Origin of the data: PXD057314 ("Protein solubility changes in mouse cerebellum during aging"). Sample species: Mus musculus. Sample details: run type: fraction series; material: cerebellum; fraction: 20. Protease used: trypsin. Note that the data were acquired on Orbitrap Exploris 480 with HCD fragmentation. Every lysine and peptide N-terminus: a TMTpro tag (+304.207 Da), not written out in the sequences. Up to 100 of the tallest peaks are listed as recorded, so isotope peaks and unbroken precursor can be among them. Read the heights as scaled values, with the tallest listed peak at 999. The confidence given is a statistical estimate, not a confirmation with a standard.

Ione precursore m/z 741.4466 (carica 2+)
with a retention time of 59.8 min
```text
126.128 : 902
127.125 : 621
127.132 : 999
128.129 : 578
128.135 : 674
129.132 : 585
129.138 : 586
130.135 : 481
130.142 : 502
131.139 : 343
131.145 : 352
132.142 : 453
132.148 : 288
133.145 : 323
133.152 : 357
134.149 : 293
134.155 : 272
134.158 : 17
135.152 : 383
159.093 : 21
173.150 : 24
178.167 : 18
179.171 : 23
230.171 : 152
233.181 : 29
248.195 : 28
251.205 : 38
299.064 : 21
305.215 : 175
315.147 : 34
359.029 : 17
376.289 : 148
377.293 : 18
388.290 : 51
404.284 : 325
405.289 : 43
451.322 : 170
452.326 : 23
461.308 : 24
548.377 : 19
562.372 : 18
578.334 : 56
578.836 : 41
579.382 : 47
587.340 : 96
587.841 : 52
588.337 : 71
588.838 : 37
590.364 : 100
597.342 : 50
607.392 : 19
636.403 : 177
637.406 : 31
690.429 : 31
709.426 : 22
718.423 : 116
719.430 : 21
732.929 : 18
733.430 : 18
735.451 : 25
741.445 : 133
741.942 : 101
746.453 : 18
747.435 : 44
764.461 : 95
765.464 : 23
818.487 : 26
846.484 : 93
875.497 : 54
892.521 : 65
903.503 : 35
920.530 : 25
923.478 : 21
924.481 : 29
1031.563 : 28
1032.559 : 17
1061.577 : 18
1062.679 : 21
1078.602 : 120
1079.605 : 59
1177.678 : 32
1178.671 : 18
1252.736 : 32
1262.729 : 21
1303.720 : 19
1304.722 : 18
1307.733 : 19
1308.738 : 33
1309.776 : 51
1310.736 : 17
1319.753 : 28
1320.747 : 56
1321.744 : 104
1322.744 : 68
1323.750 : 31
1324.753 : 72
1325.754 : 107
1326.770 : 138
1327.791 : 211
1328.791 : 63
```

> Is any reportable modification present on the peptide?
No, nothing to report.

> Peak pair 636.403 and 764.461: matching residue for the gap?
Gap: 128.058 | Match: glutamine (Q) | Residue mass: 128.059

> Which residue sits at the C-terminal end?
K, lysine.

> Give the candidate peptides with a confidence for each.
VWQQGQK
Confidence: 0.99

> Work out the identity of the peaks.
126.128: reporter ion, 127.125: reporter ion, 127.132: reporter ion, 128.129: reporter ion, 128.135: reporter ion, 129.132: reporter ion, 129.138: reporter ion, 130.135: reporter ion, 130.142: reporter ion, 131.139: reporter ion, 131.145: reporter ion, 132.142: reporter ion, 132.148: reporter ion, 133.145: reporter ion, 133.152: reporter ion, 134.149: reporter ion, 134.155: reporter ion, 134.158: reporter ion, 135.152: reporter ion, 159.093: W immonium, 305.215: cleaved tag, 315.147: int(WQ), 376.289: a1, 377.293: a1 13C, 404.284: b1, 405.289: b1 13C, 451.322: y1, 452.326: y1 13C, 562.372: a2, 579.382: y2, 590.364: b2, 636.403: y3, 637.406: y3 13C, 690.429: a3, 718.423: b3, 719.430: b3 13C, 732.929: prec-NH3 2+, 733.430: prec-NH3 2+ 13C, 741.445: prec 2+, 741.942: prec 2+ 13C, 746.453: y4-H2O, 747.435: y4-NH3, 764.461: y4, 765.464: y4 13C, 818.487: a4, 846.484: b4, 875.497: y5-NH3, 892.521: y5, 903.503: b5, 1031.563: b6, 1032.559: b6 13C, 1061.577: y6-NH3, 1078.602: y6, 1079.605: y6 13C

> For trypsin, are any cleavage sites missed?
There are none.